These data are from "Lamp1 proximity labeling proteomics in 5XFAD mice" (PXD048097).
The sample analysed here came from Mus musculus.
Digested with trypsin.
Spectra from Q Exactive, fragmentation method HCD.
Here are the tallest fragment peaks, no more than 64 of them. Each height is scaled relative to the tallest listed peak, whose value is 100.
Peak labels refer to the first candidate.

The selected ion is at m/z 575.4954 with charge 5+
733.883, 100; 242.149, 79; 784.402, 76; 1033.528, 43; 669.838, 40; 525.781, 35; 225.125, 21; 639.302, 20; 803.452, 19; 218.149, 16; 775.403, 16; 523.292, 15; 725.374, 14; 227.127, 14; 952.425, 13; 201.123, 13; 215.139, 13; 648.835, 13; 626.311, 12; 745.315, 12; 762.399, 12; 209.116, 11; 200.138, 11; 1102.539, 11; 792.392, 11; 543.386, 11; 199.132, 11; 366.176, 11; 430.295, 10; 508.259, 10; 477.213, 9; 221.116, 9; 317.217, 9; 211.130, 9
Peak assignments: 218.149 y2 +AK, 317.217 y3 +V, 430.295 y4 +L, 543.386 y5 +I, 648.835 y11++, 733.883 y13++ +GL, 784.402 y14++ +T, 242.149 b2 +LQ, 1033.528 b9, 200.138 y2-H2O, 201.123 y2-NH3, 725.374 y13-NH3++, 775.403 y14-H2O++, 225.125 b2-NH3, 508.259 b9-H2O++, 215.139 internal IT, 366.176 internal VEH
Leading candidate: LQVEHPVTEC(+57.02)ITGLDLVQEMILVAK plus a calcium ion in place of two protons (+37.947 Da), site not determined (confidence 0.40); or none of these (confidence 0.60)
Observed mass: 2872.441 Da